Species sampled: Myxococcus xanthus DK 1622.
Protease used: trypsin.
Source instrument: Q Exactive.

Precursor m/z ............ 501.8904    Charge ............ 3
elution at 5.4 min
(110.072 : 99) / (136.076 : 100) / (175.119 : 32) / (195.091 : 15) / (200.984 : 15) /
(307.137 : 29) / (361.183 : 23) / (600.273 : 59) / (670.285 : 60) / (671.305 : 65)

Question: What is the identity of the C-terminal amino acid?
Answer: The residue is arginine (R).

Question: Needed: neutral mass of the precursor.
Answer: It is 1502.649 Da, since (m/z − 1.00728) × 3 gives that value.

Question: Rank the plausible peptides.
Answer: REQADAYGHDGER (firm)

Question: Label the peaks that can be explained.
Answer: imm. H (110.072) | imm. Y (136.076) | y1 (175.119) | y5++ (307.137) | y3 (361.183) | b5 (600.273) | y6 (670.285) | b6 (671.305)

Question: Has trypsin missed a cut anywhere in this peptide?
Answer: Missed cleavage count: 1; located after R1.